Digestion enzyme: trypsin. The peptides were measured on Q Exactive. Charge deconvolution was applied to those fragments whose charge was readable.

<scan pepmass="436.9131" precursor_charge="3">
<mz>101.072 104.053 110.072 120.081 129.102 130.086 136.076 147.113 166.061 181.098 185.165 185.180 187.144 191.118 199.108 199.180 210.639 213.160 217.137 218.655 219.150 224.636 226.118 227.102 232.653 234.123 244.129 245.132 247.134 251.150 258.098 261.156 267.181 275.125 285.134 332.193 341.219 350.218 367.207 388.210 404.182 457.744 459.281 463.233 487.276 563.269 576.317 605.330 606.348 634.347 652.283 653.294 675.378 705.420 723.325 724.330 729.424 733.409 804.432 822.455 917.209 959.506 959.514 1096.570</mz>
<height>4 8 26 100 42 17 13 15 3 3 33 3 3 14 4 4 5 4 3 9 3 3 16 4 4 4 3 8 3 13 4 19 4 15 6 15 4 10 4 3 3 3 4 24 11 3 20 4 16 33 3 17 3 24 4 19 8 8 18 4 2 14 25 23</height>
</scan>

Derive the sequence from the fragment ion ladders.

A neutral mass of 1307.717 Da follows from the precursor at m/z 436.9131 with charge 3+.

y series, C-terminal end first, starting from the mass of water plus a proton (19.018):
y1 147.113: +128.095 = K
y2 261.156: +114.043 = N
y3 332.193: +71.037 = A
y4 463.233: +131.040 = M
y5 576.317: +113.084 = L/I
y6 675.378: +99.061 = V
y7 822.455: +147.077 = F
y8 959.514: +137.059 = H
y9 1096.570: +137.056 = H
What is left from the last y ion to MH+: 212.15 = a gap that may be L/I + V (this step gives no order)

We read the b series from the N-terminus, starting from a proton (1.007):
b2 213.160: +212.153 = a gap that may be L/I + V (this step gives no order)
b3 350.218: +137.058 = H
b4 487.276: +137.058 = H
b5 634.347: +147.071 = F
b6 733.409: +99.062 = V

The steps fix [212.153]HHFVLMANK, where a mass stands for residues that they leave open. Read L as L or I.

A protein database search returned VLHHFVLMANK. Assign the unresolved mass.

212.153 Da is VL, whose residues add up to 212.152.
Its calculated mass is 1307.717 Da, and the precursor gives 1307.717.

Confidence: very high
Fragment assignments: {"147.113": "y(1)", "261.156": "y(2)", "332.193": "y(3)", "463.233": "y(4)", "576.317": "y(5)", "675.378": "y(6)", "822.455": "y(7)", "959.514": "y(8)", "1096.570": "y(9)", "605.330": "y(10)^2+", "213.160": "b(2)", "350.218": "b(3)", "487.276": "b(4)", "634.347": "b(5)", "733.409": "b(6)", "367.207": "b(6)^2+", "129.102": "y(1)-18", "130.086": "y(1)-17", "244.129": "y(2)-17", "185.165": "a(2)", "459.281": "a(4)", "606.348": "a(5)", "705.420": "a(6)", "217.137": "internal LM-28", "245.132": "internal LM", "251.150": "internal LH", "275.125": "internal HH", "285.134": "internal HF", "388.210": "internal LHH", "104.053": "immonium M", "110.072": "immonium H", "120.081": "immonium F"}